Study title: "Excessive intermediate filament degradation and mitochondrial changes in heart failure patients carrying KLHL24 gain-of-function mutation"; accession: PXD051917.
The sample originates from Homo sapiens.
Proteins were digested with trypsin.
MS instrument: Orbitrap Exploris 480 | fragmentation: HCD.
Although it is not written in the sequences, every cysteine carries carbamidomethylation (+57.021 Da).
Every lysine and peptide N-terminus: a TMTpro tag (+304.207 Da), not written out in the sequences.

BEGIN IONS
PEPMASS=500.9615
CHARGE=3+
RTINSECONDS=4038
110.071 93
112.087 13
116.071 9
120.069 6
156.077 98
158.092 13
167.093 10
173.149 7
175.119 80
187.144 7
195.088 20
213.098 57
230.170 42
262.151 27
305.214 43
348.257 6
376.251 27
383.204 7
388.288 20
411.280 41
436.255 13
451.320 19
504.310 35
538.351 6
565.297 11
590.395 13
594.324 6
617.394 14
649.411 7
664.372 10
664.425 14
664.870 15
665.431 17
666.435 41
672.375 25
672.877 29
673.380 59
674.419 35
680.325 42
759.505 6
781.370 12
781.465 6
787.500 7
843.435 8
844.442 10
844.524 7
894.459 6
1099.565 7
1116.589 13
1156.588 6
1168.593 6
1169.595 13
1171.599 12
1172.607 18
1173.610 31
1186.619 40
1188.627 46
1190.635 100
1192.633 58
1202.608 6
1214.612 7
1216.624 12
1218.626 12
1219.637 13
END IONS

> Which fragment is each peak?
imm(R-NH3) 112.087, y1-NH3+ 158.092, y1+ 175.119, cleaved tag 305.214, y4++ 411.280, b1+ 436.255, b2+ 565.297, y2-NH3+ 590.395, b3+ 680.325, b4+ 781.370, b5+ 894.459

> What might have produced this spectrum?
MEDTLKR, high, 99%

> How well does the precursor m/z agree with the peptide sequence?
Calculation gives m/z 500.9615, hence an error of 0.0 ppm.